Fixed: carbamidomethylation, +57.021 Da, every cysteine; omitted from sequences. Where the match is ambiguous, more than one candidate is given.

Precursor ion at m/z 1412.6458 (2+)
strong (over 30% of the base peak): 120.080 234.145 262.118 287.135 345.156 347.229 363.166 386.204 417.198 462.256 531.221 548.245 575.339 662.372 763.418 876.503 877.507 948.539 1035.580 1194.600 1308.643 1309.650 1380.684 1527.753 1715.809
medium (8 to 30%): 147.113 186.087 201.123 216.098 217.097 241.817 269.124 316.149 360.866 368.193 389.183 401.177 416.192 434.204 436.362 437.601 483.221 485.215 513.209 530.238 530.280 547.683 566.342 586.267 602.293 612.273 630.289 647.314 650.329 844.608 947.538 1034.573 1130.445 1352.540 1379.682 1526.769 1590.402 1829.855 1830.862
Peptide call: FNTANVTNMNGM[Oxidation]FASCTALTSLDLSK
Conf.: uncertain, 60%
Could also be: FNTANVTNM[Oxidation]NGMFASCTALTSLDLSK, uncertain, 40%
Peak assignments (best match):
m/z 147.113: y1
m/z 234.145: y2
m/z 347.229: y3
m/z 462.256: y4
m/z 575.339: y5
m/z 662.372: y6
m/z 763.418: y7
m/z 876.503: y8
m/z 947.538: y9
m/z 262.118: b2
m/z 363.166: b3
m/z 434.204: b4
m/z 548.245: b5
m/z 647.314: b6
m/z 345.156: b3-18
m/z 416.192: b4-18
m/z 530.238: b5-18
m/z 531.221: b5-17
m/z 630.289: b6-17
m/z 186.087: AN internal
m/z 201.123: VT internal
m/z 216.098: NT internal
m/z 269.124: NTA-18 internal
m/z 287.135: NTA internal
m/z 316.149: SLD internal
m/z 386.204: TANV internal
m/z 401.177: NTAN internal
m/z 417.198: TSLD internal
m/z 120.080: Imm-F

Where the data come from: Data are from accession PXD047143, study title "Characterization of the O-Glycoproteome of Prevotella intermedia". The material is from Prevotella intermedia ATCC 25611 = DSM 20706. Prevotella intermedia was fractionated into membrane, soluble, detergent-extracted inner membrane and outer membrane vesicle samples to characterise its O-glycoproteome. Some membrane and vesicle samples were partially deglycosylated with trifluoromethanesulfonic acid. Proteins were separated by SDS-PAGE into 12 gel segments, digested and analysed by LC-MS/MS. Sample details: strain: ATCC 25611. The protein sample was treated with trypsin for digestion. The instrument was Orbitrap Fusion Lumos.